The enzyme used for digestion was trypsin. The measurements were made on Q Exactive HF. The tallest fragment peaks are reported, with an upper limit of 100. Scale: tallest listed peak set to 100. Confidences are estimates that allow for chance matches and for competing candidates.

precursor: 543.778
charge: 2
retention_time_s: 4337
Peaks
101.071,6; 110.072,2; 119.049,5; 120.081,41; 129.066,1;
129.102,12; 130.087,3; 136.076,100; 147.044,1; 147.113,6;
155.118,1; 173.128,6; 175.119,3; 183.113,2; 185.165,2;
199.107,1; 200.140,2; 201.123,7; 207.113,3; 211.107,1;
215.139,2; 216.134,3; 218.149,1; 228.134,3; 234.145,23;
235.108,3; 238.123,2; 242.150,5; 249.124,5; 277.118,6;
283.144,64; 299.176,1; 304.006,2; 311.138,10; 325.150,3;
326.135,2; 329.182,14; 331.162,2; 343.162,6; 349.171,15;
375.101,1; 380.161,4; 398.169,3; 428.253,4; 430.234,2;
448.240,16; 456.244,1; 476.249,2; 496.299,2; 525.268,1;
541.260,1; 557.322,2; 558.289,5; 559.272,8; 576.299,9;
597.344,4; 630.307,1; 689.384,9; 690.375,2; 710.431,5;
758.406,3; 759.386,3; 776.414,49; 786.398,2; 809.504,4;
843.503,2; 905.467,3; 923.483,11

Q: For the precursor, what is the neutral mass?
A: It is 1085.541 Da, since (m/z − 1.00728) × 2 gives that value.

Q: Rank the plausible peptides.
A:
1. YFSLQVDSK (99%)

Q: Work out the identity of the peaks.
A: [(101.071, "imm(Q)"), (120.081, "imm(F)"), (129.102, "y1-H2O"), (130.087, "y1-NH3"), (136.076, "imm(Y)"), (147.113, "y1"), (173.128, "int. SL-CO"), (183.113, "int. SL-H2O"), (200.140, "int. QV-CO"), (201.123, "int. SL"), (207.113, "int. FS-CO"), (216.134, "y2-H2O"), (228.134, "int. QV"), (234.145, "y2"), (235.108, "int. FS"), (242.150, "int. LQ"), (283.144, "a2"), (311.138, "b2"), (329.182, "int. SLQ"), (331.162, "y3-H2O"), (343.162, "int. QVD"), (349.171, "y3"), (380.161, "b3-H2O"), (398.169, "b3"), (428.253, "int. SLQV"), (430.234, "y4-H2O"), (448.240, "y4"), (456.244, "int. LQVD"), (476.249, "int. FSLQ"), (558.289, "y5-H2O"), (559.272, "y5-NH3"), (576.299, "y5"), (689.384, "y6"), (758.406, "y7-H2O"), (759.386, "y7-NH3"), (776.414, "y7"), (905.467, "y8-H2O"), (923.483, "y8")]

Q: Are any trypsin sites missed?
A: No missed cleavages.

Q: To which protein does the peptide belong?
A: Methionine--tRNA ligase (metG, A0ABN0BCT8), residues 371 to 379.

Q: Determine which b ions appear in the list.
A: b2 and b3.